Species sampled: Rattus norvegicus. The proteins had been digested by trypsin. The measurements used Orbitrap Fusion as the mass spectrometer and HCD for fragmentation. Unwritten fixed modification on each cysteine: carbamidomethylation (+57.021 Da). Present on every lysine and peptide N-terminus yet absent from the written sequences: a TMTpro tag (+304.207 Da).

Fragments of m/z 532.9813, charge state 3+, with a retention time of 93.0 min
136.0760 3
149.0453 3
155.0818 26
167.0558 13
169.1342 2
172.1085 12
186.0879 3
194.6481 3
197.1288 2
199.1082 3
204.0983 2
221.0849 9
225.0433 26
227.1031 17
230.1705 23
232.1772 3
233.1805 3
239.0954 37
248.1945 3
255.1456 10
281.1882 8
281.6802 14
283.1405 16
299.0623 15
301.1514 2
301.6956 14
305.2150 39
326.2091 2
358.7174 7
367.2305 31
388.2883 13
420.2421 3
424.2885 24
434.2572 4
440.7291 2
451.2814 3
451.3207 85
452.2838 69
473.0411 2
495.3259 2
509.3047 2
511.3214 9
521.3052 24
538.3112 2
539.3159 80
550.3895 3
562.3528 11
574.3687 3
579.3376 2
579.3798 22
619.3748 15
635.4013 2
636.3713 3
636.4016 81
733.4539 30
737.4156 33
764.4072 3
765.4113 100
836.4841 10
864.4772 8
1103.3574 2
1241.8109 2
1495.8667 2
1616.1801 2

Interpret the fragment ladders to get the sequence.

The neutral mass calculated from the precursor m/z 532.9813 and charge 3+ is 1595.922 Da.

y ladder, read from the C-terminal end, beginning with water plus a proton (19.018):
y1 451.3207: +432.3029 = K(+304.21)
y2 579.3798: +128.0591 = Q
y3 636.4016: +57.0218 = G
y4 733.4539: +97.0523 = P
Delta (MH+ - last y): 863.48 = a stretch that the mass alone does not identify

In the b series, reading runs from the N-terminus and begins at a proton (1.007):
b1 452.2838: +451.2765 = F with the terminal +304.21
b2 539.3159: +87.0321 = S
b3 636.3713: +97.0554 = P
b4 765.4113: +129.0400 = E
b5 864.4772: +99.0659 = V

So the match is FSPEVPGQK, and its mass works out to 1595.917 Da.

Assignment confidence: 0.99
Peak identities:
155.0818: internal-PG
169.1342: internal-VP-28
186.0879: internal-GQ
197.1288: internal-VP
199.1082: internal-PE-28
227.1031: internal-PE
281.6802: y2-17^2+
283.1405: internal-PGQ
305.2150: intact tag
358.7174: y4-17^2+
367.2305: y4^2+
424.2885: a1
451.3207: y1
452.2838: b1
511.3214: a2
521.3052: b2-18
539.3159: b2
562.3528: y2-17
579.3798: y2
619.3748: y3-17
636.3713: b3
636.4016: y3
733.4539: y4
737.4156: a4
765.4113: b4
836.4841: a5
864.4772: b5